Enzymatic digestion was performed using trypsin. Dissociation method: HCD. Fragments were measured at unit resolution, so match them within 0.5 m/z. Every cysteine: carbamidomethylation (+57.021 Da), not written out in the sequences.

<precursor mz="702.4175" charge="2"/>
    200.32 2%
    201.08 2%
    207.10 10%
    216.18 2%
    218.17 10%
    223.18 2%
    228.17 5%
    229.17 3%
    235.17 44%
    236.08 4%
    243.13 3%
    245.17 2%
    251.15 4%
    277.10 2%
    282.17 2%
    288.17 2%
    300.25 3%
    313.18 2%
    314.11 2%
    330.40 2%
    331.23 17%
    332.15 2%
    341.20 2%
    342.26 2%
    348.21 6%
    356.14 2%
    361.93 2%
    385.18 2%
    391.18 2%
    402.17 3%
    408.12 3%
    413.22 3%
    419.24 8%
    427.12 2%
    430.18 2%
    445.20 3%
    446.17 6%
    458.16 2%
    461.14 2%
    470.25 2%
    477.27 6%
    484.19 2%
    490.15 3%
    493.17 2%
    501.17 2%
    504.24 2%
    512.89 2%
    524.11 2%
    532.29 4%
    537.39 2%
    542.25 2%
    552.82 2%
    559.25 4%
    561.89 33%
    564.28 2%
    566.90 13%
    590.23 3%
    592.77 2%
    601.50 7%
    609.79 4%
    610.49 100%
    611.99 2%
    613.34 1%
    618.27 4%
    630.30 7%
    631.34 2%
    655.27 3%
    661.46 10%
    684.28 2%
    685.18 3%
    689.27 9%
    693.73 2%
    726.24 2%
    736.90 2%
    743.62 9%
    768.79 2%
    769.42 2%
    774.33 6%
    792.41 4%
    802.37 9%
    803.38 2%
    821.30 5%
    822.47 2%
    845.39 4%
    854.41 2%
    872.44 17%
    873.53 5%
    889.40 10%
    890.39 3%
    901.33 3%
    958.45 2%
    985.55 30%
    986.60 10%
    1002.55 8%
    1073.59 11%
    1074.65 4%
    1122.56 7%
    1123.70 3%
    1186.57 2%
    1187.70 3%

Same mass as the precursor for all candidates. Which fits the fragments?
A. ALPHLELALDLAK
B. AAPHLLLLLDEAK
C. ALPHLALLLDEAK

Pick A, ALPHLELALDLAK.

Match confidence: 99%
Fragment matches:
610.49  y11^2
561.89  y10^2
985.55  y9
872.44  y8
331.23  y3
1073.59  b10
218.17  y2
661.46  b6
986.60  y9 13C
743.62  y7
419.24  b4
1122.56  y10
630.30  y6
446.17  y4
774.33  b7
873.53  y8 13C
559.25  y5
532.29  b5
1074.65  b10 13C
845.39  b8
1123.70  y10 13C
542.25  y5-NH3
504.24  a5
201.08  y2-NH3
391.18  a4
631.34  y6 13C
1186.57  b11